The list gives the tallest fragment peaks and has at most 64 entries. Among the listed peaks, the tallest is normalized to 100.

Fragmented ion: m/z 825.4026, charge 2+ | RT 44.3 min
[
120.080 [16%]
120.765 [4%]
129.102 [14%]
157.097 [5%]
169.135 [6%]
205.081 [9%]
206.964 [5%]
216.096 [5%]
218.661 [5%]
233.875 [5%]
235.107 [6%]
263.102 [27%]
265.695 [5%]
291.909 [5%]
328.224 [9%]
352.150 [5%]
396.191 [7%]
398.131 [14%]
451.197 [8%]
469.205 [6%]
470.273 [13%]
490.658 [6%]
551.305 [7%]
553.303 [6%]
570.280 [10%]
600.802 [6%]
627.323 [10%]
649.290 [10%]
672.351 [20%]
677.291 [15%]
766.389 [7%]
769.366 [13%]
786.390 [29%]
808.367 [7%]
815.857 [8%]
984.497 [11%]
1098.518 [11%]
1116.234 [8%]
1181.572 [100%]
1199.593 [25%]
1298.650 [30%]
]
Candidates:
  KNQVAMNPTNTVFDA (0.99)
Modified residues: none
Chemical formula: C70H112N20O24S
Precursor error: +1.7 ppm
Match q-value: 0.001
Protein: Heat shock cognate 71 kDa protein (HSPA8, P11142)
Protein positions: 56-70
Taxon: Homo sapiens
Residues the ladder does not order: K1-V4, A5-M6, P8-T9, D14-A15
Labelled peaks:
b11-H2O: 1181.572
b12: 1298.650
b7: 786.390
internal-FD: 263.102
b11: 1199.593
b6: 672.351
Imm-F: 120.080
b4: 470.273
b7-NH3: 769.366
b9: 984.497
b10: 1098.518
y6-NH3: 649.290
y2: 205.081
internal-FD-CO: 235.107
internal-TN: 216.096
y3: 352.150

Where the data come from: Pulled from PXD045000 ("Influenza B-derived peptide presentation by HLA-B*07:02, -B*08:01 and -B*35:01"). The sample comes from Homo sapiens. Conditions of this sample: strain: C1R.B*07:02; material: B-lymphoblastoid cells; genotype: transfected with HLA-B*07:02; treatment: uninfected; extract: HLA class I peptides immunopurified with W6/32 antibody; fraction: pool 7. Was there a digestion step? No, the peptides were measured without protease treatment. The instrument in this experiment was Q Exactive.